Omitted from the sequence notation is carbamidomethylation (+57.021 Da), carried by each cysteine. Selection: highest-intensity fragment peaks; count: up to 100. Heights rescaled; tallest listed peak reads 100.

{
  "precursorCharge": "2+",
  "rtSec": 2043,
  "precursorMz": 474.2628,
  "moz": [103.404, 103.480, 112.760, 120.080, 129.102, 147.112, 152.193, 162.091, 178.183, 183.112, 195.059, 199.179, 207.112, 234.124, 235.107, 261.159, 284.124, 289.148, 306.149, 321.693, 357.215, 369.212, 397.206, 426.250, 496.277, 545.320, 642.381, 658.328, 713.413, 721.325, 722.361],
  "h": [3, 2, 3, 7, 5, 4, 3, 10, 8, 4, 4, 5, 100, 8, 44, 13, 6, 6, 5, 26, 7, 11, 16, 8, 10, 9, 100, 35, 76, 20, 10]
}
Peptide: SFAPGEIVK
Match confidence: probable, 95%
Calculated mass: 946.5124 Da | Taxon: Drosophila melanogaster
Marked peaks: 207.11 is a2, 642.38 is y6, 713.41 is y7, 235.11 is b2, 321.69 is y6++, 397.21 is int PGEI, 496.28 is int PGEIV, 545.32 is y5, 120.08 is immonium F, 357.22 is y7++, 284.12 is int PGE, 306.15 is b3, 129.10 is y1-H2O, 147.11 is y1

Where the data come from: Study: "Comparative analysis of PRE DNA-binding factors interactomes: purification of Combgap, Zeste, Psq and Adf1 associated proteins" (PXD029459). Sample species: Drosophila melanogaster. Protein digestion was performed with trypsin. Source instrument: Orbitrap Fusion Lumos.